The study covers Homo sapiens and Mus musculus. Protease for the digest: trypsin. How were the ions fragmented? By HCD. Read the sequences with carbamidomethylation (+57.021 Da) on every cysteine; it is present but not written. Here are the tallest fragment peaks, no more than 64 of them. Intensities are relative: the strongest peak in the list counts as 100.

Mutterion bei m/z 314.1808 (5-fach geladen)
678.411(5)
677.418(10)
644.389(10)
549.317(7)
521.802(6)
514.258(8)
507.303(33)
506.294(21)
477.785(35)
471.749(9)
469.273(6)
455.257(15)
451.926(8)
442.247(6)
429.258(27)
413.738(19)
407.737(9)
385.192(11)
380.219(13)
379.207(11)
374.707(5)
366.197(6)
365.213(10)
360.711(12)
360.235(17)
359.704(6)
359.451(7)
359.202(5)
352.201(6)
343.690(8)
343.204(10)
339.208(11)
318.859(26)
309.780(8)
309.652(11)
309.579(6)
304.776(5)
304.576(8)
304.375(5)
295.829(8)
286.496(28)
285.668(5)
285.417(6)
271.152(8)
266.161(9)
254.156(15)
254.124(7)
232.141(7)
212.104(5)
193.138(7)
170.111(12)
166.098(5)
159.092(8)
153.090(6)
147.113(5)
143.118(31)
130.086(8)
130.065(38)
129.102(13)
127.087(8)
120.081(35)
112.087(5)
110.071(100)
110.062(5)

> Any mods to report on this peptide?
No, there is none to report.

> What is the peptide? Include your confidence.
VNRWGPGRPPFRK
Probability: 99%

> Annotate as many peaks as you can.
147.113  y1
644.389  y5
429.258  y7^2
477.785  y8^2
318.859  y8^3
506.294  y9^2
451.926  y11^3
129.102  y1-18
130.086  y1-17
469.273  y8-17^2
212.104  int(GPG)
112.087  imm(R-17)
120.081  imm(F)
159.092  imm(W)

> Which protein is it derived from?
Syntaxin-binding protein 5-like (STXBP5L, Q9Y2K9, Homo sapiens), residues 778 to 790; number of other genes with the same peptide: 1.

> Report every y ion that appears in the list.
y1, y5, y7, y8, y9 and y11.